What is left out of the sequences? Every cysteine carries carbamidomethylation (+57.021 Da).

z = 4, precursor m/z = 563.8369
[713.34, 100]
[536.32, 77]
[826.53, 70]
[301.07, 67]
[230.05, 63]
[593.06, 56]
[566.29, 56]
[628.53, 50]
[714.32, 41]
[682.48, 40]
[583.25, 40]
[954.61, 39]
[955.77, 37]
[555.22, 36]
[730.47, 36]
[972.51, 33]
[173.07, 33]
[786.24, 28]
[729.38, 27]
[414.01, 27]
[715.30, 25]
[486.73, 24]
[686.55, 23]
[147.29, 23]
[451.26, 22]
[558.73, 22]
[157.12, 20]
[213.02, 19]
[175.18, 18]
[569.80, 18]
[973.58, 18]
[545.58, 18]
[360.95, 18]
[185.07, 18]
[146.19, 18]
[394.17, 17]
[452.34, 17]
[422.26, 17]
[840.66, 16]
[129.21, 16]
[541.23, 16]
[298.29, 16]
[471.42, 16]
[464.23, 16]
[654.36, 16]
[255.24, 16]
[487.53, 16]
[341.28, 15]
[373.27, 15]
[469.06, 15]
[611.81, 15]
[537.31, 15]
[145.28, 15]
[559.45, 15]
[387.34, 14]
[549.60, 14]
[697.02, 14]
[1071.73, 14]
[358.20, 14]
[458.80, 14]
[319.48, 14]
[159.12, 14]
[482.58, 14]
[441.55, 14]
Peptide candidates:
- VKLEIVLSDALVEGAVEAIRK: 0.98
Chemical formula: C101H178N26O31 | Theoretical neutral mass: 2251.3151 Da | Precursor error: +1.5 ppm | Taxon: Methylorubrum extorquens | Neutral mass: 2251.318 Da
Peak labels: 147.29 -> y1; 341.28 -> b3; 358.20 -> y6++ or y10+++; 422.26 -> y8++; 486.73 -> y14+++ or y9++; 536.32 -> y10++; 559.45 -> prec-H2O++++; 566.29 -> b5-NH3; 583.25 -> b5; 593.06 -> y11++; 628.53 -> y12++; 654.36 -> a6; 682.48 -> b6; 729.38 -> y14++; 786.24 -> y7 or y15++; 972.51 -> y9; 973.58 -> y9 iso1; 1071.73 -> y10

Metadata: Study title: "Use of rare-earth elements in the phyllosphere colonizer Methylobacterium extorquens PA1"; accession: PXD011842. The biological source of the sample is Methylorubrum extorquens PA1. Recorded for this sample: strain: PA1; material: bacterial cells; setting: in planta (Arabidopsis thaliana phyllosphere). The protein sample was treated with trypsin for digestion. The mass spectrometer used was Orbitrap Fusion, with HCD as the fragmentation method. Fragment masses are of low resolution, good to about 0.5 m/z.